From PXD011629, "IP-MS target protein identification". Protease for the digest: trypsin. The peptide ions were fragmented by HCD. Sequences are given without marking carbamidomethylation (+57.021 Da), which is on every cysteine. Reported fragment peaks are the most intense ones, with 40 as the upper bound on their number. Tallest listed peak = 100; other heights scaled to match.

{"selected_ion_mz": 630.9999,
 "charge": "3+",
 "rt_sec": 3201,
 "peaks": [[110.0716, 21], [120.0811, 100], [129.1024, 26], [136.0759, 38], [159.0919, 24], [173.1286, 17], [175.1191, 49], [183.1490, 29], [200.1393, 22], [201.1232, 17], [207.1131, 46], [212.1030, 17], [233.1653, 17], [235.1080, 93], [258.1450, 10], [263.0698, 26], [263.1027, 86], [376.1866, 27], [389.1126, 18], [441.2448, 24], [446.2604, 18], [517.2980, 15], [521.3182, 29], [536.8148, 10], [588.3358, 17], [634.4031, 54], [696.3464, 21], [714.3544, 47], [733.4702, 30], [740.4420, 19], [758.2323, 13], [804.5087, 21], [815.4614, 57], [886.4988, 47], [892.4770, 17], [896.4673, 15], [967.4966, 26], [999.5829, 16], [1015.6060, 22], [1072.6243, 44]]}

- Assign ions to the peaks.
  175.12	y1
521.32	y4
634.40	y5
733.47	y6
804.51	y7
1015.61	y9
1072.62	y10
536.81	y10²⁺
263.07	b2
389.11	b4-H2O
258.15	GSI internal
120.08	immonium F
159.09	immonium W

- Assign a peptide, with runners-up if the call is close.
  1) M[Oxidation]DGSIWLGPNAVLAFKR - 99%

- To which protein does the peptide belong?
  L-2-hydroxyglutarate dehydrogenase, mitochondrial (L2HGDH, Q9H9P8, Homo sapiens), residues 319 to 335.

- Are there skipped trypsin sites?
  1 (after K16).

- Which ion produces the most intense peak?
  m/z 120.0811 is due to immonium F, that is, the immonium ion of phenylalanine.

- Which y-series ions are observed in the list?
  y1, y4, y5, y6, y7, y9 and y10.